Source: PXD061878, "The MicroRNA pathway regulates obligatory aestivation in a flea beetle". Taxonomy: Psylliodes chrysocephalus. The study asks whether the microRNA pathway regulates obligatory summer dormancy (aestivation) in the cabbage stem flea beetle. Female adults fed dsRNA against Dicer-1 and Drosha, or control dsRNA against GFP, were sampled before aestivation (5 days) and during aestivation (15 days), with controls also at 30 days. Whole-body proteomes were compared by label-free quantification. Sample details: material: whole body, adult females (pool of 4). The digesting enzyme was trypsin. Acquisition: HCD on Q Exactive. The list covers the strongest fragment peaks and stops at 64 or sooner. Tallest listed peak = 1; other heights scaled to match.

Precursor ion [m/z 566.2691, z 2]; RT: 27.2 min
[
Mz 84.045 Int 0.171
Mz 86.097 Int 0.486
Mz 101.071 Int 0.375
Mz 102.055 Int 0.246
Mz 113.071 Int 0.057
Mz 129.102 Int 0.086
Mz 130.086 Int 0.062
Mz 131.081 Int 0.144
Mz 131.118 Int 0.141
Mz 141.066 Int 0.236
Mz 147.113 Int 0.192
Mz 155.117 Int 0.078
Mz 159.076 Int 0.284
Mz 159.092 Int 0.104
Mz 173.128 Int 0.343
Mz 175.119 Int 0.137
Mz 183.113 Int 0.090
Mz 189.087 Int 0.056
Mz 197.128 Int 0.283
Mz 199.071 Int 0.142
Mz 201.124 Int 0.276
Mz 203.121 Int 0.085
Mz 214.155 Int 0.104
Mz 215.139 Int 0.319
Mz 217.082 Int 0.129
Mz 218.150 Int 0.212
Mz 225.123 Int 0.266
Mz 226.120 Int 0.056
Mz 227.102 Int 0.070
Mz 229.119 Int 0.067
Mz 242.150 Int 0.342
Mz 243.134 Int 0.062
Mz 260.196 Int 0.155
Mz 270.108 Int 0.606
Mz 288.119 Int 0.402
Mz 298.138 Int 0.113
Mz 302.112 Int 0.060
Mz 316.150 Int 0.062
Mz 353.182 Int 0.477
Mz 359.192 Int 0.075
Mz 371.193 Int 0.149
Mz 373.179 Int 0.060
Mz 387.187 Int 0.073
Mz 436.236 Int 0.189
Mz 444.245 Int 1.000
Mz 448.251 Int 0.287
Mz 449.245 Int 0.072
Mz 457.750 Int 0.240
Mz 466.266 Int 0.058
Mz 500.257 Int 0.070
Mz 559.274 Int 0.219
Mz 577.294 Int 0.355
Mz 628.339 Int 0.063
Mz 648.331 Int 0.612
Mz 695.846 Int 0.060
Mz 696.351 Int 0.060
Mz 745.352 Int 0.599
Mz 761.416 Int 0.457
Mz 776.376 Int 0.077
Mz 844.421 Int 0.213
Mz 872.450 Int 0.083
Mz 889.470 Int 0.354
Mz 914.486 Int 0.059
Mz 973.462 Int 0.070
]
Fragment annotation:
y1	147.113
y2	218.150
y4	444.245
y5	559.274
y6	745.352
y6(2+)	373.179
y7	844.421
y8	973.462
b2	159.076
b3	288.119
b4	387.187
y1-H2O	129.102
y1-NH3	130.086
y2-NH3	201.124
b2-H2O	141.066
b3-H2O	270.108
a2	131.081
a4	359.192
int PEA	298.138
int SEV	316.150
immonium E-H2O	84.045
immonium E	102.055
immonium W	159.092
Shortlist:
- ASEVWDPEAK	near certain
Theoretical neutral mass: 1130.5244 Da
Bond coverage: 7 of 9
Species: Psylliodes chrysocephalus
Stretches of unproven order: A1-S2, P7-E8